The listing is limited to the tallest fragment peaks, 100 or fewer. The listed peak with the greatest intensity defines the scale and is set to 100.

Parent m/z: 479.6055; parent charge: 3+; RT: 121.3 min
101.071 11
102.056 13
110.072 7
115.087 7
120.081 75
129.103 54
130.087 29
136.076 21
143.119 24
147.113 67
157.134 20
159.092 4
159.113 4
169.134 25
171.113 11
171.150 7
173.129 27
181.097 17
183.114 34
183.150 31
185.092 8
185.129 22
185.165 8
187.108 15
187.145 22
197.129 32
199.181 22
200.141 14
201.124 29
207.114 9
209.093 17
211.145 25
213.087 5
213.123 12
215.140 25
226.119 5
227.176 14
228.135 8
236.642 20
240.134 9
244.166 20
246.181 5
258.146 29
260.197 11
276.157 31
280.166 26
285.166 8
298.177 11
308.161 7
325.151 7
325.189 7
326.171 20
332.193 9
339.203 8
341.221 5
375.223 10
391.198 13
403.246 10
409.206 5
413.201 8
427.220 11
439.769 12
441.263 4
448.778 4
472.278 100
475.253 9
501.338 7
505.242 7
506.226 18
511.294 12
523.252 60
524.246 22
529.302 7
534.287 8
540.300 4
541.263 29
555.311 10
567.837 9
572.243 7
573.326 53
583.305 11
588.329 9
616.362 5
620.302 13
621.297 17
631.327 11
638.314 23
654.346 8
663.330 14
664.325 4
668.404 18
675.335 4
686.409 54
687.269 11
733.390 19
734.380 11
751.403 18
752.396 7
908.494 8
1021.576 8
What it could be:
* QPVTDPLLTPVEK	firm, 99%
Modified residues: none | Protein match: U3 small nucleolar RNA-associated protein 14 homolog A (UTP14A, Q9BVJ6) | Organism: Homo sapiens | Neutral mass: 1435.795 Da
Assigned peaks: 472.28 (y4), 147.11 (y1), 523.25 (b5-H2O), 686.41 (y6), 129.10 (y1-H2O), 573.33 (y5), 276.16 (y2), 130.09 (y1-NH3), 258.15 (y2-H2O), 541.26 (b5), 280.17 (PVT-H2O internal), 638.31 (b6), 326.17 (DPL internal), 236.64 (y4++), 733.39 (b7-H2O), 751.40 (b7), 668.40 (y6-H2O), 621.30 (b6-NH3), 209.09 (b2-NH3), 102.06 (E immonium), 620.30 (b6-H2O), 439.77 (y8-H2O++), 734.38 (b7-NH3), 298.18 (PVT internal), 101.07 (a1), 427.22 (TDPL internal), 555.31 (y5-H2O), 375.22 (y3), 413.20 (PVTD internal), 308.16 (b3-NH3), 325.19 (b3), 226.12 (b2), 409.21 (b4-NH3), 448.78 (y8++)

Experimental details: The sample material stems from Homo sapiens. Experimental condition: material: colorectal tissue, microdissected cells (FFPE); clinical group: cancer. The protease here was trypsin. How were the ions fragmented? By HCD.